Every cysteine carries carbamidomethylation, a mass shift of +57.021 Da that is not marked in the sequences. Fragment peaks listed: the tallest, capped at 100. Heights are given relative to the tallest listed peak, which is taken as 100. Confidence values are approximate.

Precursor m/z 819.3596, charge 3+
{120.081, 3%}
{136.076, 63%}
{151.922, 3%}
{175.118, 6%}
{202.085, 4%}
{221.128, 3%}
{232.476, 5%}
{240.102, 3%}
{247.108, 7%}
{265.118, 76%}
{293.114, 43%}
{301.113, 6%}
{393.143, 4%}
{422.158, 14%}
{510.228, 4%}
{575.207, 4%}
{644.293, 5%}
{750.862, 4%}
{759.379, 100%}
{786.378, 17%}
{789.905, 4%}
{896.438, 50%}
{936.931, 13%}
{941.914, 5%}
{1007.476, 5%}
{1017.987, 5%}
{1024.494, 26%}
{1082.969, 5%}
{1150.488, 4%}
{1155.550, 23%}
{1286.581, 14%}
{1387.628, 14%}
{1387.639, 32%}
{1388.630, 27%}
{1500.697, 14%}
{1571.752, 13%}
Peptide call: YEEYDNAALTMMQHPTEAWR (very high, 99%)
PTMs: none
Molecular formula: C107H154N28O35S2
Calculated monoisotopic mass: 2455.0573 Da
Error: -0.1 ppm
Bonds covered: 11 of 19
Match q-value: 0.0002
Order taken from the database: Y1-E2, Y4-A7, P15-W19
Marked peaks:
* 136.076 = immonium Y
* 175.118 = y1
* 265.118 = a2
* 293.114 = b2
* 301.113 = internal DNA
* 393.143 = internal YDN
* 422.158 = b3
* 750.862 = y12++
* 759.379 = y6
* 786.378 = y13++
* 896.438 = y7
* 1007.476 = y8-NH3
* 1024.494 = y8
* 1155.550 = y9
* 1286.581 = y10
* 1387.628 = y11
* 1500.697 = y12
* 1571.752 = y13

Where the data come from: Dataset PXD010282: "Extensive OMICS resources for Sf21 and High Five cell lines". The study's record names Spodoptera frugiperda and Trichoplusia ni. Sample details: strain: High Five; material: cells; extract: tryptic peptides, high pH reversed-phase prefractionated; method: MaxQuant Andromeda peak list, HCD FTMS. enzyme=trypsin. Peaks come from MaxQuant's processed lists, in which most multiply charged fragments are given as 1+.